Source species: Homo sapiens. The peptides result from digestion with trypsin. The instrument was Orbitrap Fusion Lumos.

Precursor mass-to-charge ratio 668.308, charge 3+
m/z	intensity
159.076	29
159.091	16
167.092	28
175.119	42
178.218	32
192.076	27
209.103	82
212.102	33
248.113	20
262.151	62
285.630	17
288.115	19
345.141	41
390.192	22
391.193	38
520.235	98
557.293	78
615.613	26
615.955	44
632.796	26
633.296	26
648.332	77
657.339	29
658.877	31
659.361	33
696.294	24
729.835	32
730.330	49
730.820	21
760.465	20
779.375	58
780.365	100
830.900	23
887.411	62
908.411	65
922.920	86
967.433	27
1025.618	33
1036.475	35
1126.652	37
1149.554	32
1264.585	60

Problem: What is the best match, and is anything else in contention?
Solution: GTADVTH(cam)DLQEMKEESR, probable

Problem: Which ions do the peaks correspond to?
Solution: 780.365 y12++; 520.235 y4; 922.920 y15++; 648.332 y5; 908.411 y7; 887.411 y14++; 262.151 y2; 1264.585 y10; 779.375 y6; 730.330 y11++ isotope; 175.119 y1; 345.141 b4; 391.193 y3; 1036.475 y8; 212.102 b3-H2O; 1149.554 y9; 729.835 y11++; 159.076 b2; 633.296 y10++ isotope; 632.796 y10++; 390.192 y6++

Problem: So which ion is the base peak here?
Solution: The peak at m/z 780.365 belongs to y12++, i.e. the last 12 residues (THDLQEMKEESR), charge 2+.

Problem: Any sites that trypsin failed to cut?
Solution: 1 skipped, after K13.

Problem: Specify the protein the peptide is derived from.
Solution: Solute carrier family 2, facilitated glucose transporter member 1 (SLC2A1, P11166), residues 233 to 249.

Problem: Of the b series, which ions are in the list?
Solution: b2 and b4.